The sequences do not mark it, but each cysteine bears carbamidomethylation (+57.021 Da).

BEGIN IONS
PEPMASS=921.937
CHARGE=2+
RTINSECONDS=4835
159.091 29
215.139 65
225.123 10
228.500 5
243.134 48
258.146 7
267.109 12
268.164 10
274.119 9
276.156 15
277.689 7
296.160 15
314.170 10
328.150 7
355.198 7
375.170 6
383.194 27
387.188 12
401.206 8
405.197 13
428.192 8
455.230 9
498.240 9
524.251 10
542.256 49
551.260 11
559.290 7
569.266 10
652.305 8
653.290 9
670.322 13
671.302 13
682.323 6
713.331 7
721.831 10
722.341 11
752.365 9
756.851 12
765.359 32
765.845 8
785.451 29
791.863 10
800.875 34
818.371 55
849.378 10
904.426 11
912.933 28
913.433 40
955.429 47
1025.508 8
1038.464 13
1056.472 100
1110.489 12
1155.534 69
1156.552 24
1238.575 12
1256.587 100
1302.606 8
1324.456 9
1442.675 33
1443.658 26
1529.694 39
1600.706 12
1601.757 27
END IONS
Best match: ELASWTVTHFEHEEK
Certainty: 99%
Mods: none
Formula: C83H119N21O27
Calculated monoisotopic mass: 1841.8584 Da
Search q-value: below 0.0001
Protein's organism: Bdellovibrio bacteriovorus
Measured neutral mass: 1841.859 Da
Identified fragments: immonium W (159.091) | a2 (215.139) | b2-18 (225.123) | b2 (243.134) | y2-18 (258.146) | int(EH) (267.109) | int(SW) (274.119) | y2 (276.156) | b3-18 (296.160) | b3 (314.170) | b4-18 (383.194) | y3-18 (387.188) | b4 (401.206) | y3 (405.197) | y4-18 (524.251) | y4 (542.256) | b5-18 (569.266) | y5-18 (653.290) | b6-18 (670.322) | y5 (671.302) | y11-17^2+ (713.331) | y11^2+ (721.831) | y12-17^2+ (756.851) | y12^2+ (765.359) | y13-18^2+ (791.863) | y13^2+ (800.875) | y6 (818.371) | precursor-18^2+ (912.933) | precursor-17^2+ (913.433) | y7 (955.429) | b9 (1025.508) | y8-18 (1038.464) | y8 (1056.472) | y9 (1155.534) | y10-18 (1238.575) | y10 (1256.587) | y11 (1442.675) | y12 (1529.694)

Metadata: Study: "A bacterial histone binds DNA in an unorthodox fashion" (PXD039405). Recorded for this sample: organism: Bdellovibrio bacteriovorus; material: cells; extract: whole cell extract; method: Q Exactive, HCD, 120 min gradient. The protease here was trypsin. The fragments were produced by HCD.